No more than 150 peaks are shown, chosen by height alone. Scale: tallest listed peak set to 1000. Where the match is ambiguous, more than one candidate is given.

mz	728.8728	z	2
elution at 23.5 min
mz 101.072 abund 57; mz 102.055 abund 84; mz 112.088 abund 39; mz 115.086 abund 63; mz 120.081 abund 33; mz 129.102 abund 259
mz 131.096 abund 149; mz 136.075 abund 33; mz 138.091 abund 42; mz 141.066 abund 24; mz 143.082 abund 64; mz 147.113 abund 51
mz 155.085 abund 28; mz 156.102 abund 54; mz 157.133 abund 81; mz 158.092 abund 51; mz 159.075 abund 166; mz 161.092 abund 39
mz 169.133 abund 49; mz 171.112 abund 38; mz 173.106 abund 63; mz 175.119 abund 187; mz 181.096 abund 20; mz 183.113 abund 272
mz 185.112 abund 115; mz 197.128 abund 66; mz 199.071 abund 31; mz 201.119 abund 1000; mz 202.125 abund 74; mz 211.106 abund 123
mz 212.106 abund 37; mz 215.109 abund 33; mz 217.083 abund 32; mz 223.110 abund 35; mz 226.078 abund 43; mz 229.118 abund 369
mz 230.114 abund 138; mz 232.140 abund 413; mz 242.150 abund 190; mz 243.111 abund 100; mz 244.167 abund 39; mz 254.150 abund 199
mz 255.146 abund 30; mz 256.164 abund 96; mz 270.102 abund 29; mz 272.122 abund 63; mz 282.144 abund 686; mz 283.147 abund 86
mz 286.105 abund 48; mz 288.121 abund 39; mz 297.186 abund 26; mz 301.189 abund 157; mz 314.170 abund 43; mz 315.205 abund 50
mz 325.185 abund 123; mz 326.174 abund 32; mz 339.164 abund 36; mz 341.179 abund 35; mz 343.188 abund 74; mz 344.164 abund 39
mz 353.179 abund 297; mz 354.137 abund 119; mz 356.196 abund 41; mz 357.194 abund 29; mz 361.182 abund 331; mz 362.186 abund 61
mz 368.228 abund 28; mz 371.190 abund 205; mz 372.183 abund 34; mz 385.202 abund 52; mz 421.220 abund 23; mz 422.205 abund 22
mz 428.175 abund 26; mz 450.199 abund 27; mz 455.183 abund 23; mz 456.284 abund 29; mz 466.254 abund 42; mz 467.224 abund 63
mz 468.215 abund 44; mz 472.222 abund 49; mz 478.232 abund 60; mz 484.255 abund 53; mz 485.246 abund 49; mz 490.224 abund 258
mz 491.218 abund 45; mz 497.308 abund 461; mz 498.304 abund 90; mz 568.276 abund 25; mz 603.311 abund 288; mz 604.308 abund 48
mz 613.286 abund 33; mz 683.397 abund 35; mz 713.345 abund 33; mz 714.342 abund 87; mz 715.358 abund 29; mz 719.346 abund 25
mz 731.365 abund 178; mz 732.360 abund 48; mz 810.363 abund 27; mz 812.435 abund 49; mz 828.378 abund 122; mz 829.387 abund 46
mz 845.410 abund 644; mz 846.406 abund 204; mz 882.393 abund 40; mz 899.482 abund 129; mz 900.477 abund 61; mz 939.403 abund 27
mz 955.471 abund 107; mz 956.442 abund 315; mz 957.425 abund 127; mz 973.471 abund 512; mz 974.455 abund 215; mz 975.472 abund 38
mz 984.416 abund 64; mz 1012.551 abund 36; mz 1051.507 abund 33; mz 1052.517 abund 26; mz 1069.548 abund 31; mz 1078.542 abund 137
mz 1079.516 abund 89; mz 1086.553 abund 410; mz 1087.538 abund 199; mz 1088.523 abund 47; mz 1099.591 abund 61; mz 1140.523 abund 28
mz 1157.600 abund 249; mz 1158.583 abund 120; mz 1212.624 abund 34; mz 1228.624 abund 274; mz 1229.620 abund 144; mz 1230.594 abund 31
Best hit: EVAALQNQLEEGR
Confidence in the match: 99%
Elemental formula: C60H101N19O23
Calculated mass: 1455.7318 Da
Error: -0.5 ppm
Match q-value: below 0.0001
Source protein: Filensin (Bfsp1, A2AMT1)
Protein positions: 215-227
Taxon: Mus musculus
Measured neutral mass: 1455.731 Da
Stretches of unproven order: E1-V2
What each peak is: 101.072: imm(Q), 102.055: a1, 112.088: imm(R-NH3), 115.086: int(AA-CO), 143.082: int(AA), 158.092: y1-NH3, 171.112: int(VA), 175.119: y1, 211.106: b2-H2O, 229.118: b2, 232.140: y2, 242.150: int(LQ), 243.111: int(QN), 256.164: int(AAL), 282.144: b3-H2O, 283.147: b3-H2O isotope, 353.179: b4-H2O, 361.182: y3, 362.186: y3 isotope, 371.190: b4, 478.232: y8-H2O^2, 490.224: y4, 603.311: y5, 714.342: y6-NH3, 731.365: y6, 828.378: y7-NH3, 829.387: y7-NH3 isotope, 845.410: y7, 846.406: y7 isotope, 956.442: y8-NH3, 973.471: y8, 1078.542: b10-H2O, 1086.553: y9, 1228.624: y11, 1229.620: y11 isotope

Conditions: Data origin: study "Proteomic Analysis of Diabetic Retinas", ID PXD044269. The sample was prepared from Mus musculus. The peptides come from proteins digested with trypsin. Data acquired on LTQ Orbitrap Velos.